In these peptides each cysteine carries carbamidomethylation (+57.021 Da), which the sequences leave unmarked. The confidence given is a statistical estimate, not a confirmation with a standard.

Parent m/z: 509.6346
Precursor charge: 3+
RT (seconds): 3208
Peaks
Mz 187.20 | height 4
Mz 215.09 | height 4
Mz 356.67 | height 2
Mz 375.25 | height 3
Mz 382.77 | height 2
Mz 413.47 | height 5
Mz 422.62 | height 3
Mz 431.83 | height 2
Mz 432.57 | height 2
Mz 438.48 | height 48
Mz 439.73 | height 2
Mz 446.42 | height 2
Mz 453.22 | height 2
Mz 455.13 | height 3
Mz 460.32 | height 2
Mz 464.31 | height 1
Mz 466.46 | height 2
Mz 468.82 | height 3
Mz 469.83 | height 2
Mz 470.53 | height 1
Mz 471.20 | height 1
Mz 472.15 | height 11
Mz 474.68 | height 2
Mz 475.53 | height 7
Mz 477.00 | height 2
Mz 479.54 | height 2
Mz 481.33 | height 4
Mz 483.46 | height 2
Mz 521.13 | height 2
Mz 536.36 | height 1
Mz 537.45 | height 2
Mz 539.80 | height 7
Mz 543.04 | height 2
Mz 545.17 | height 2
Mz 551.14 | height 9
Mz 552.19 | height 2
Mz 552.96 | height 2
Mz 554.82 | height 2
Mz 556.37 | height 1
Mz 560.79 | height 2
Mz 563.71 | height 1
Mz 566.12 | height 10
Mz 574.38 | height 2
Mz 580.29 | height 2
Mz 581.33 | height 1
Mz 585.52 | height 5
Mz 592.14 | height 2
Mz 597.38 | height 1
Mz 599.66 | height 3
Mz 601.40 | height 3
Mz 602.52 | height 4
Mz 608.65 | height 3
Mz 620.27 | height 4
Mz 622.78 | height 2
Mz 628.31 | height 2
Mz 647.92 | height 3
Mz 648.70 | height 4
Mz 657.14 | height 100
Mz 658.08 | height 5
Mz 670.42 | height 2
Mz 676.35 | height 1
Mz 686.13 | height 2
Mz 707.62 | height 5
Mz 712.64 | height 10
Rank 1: ITPDKENKILSIR, 99%
Molecular formula: C67H119N19O21 | Calculated monoisotopic mass: 1525.8828 Da | Precursor mass error: -0.5 ppm | Intensity explained: 56% | Bonds covered: 5 of 12 | Source protein: Heat shock protein 90 homolog (swo1, P41887) | Residues: 67-79 | Protein's organism: Schizosaccharomyces pombe | Precursor neutral mass: 1525.882 Da | Order taken from the database: P3-D4, K5-K8, S11-R13
Annotation: y3+ +SIR (375.25) | y5+ +IL (601.40) | y9++ (551.14) | y11++ +PD (657.14) | y11+++ (438.48) | y12++ +T (707.62) | y12+++ (472.15) | b2+ +IT (215.09) | a2+ (187.20)

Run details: Species: Schizosaccharomyces pombe OY26. Recorded for this sample: strain: oy26; material: whole cell lysate; extract: in-gel digest with AspN. Digestion was done with Asp-N. Run on LTQ Orbitrap Elite, fragmented with CID. Fragments were measured at unit resolution, so match them within 0.5 m/z.